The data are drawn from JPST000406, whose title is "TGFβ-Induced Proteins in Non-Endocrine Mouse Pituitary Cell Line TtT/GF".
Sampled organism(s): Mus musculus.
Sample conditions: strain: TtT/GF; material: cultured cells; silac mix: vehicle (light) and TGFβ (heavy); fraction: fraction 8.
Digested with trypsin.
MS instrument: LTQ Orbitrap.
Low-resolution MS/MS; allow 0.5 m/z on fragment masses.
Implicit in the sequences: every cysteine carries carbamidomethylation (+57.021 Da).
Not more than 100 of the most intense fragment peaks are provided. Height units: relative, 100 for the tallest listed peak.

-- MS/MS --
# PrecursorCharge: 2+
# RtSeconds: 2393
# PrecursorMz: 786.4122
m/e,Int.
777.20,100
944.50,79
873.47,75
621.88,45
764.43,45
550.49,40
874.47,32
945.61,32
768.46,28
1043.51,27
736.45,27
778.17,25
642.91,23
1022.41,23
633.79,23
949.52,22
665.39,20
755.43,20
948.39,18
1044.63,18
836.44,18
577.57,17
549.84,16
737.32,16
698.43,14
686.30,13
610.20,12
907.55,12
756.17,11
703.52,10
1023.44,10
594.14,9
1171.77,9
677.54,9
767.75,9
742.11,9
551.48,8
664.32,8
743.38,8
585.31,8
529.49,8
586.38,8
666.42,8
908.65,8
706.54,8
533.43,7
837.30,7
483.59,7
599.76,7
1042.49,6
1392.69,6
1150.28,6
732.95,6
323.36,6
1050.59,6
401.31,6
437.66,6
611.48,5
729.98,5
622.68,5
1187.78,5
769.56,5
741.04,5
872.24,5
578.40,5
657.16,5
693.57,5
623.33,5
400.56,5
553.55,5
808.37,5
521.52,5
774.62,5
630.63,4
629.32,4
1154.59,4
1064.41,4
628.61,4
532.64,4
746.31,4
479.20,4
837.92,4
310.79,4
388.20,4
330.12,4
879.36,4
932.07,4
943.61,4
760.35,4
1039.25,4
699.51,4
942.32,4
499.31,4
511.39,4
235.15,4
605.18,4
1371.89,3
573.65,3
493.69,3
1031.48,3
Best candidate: SLEAQVAHADQQLR(+6.02)
Confidence in the match: very strong
Runners-up: -
Modified residues: a heavy SILAC label on R14
Molecular formula: C59[13C]6H108N22O23
Precursor mass error: -3.8 ppm
Cleavages seen: 10 of 13
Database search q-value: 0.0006
Precursor neutral mass: 1570.810 Da
Stretches of unproven order: Q11-R14
Marked peaks: b(3) = 330.12, b(4) = 401.31, b(5)-H2O = 511.39, y(4) = 550.49, y(4) isotope = 551.48, b(6)-H2O = 610.20, y(11)++ = 621.88, y(5) = 665.39, y(5) isotope = 666.42, y(12)-H2O++ = 677.54, y(12)++ = 686.30, y(6) = 736.45, y(6) isotope = 737.32, y(13)++ = 743.38, precursor-H2O++ = 777.20, b(8) = 836.44, b(8) isotope = 837.30, y(7) = 873.47, y(7) isotope = 874.47, b(9) = 907.55, b(9) isotope = 908.65, y(8) = 944.50, y(8) isotope = 945.61, b(10) = 1022.41, b(10) isotope = 1023.44, y(9) = 1043.51, y(9) isotope = 1044.63, y(10)-NH3 = 1154.59, y(10) = 1171.77